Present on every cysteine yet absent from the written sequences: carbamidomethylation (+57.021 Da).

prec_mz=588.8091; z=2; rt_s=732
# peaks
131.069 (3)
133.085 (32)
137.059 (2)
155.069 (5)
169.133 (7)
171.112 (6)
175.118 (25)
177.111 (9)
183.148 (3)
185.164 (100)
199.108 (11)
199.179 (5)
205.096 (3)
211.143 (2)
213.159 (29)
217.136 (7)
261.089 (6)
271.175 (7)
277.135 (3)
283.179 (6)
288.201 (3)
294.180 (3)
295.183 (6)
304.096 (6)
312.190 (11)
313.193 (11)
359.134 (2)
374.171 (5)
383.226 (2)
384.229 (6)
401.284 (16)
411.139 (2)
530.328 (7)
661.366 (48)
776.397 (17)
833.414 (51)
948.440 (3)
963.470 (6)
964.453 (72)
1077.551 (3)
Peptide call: VIMGN[+0.9840]MELLR (prob. 0.99)
Theoretical neutral mass: 1175.6043 Da
Error: -0.5 ppm
Fragment matches: y1+ +R at 175.118 | y2+ +L at 288.201 | y3+ +L at 401.284 | y4+ +E at 530.328 | y5+ +M at 661.366 | y6+ +N[+0.9840] at 776.397 | y7+ +G at 833.414 | y8+ +M at 964.453 | b2+ +VI at 213.159 | y2-NH3+ at 271.175 | a2+ at 185.164 | int. ME at 261.089 | int. MGN[+0.9840] at 304.096 | int. MEL at 374.171

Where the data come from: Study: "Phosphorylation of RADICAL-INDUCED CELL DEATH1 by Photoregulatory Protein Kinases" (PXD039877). The sample was taken from Arabidopsis thaliana. In vitro kinase assay with GST-RCD1 and GST-PPKs; SDS-PAGE, in-gel trypsin digestion, TiO2 phosphopeptide enrichment. The sample: material: recombinant GST-RCD1 protein; treatment: in vitro kinase assay with GST-PPK1; extract: TiO2 phosphopeptide enrichment. Proteolysis: trypsin. For these measurements the instrument was Q Exactive HF and fragmentation was done by HCD.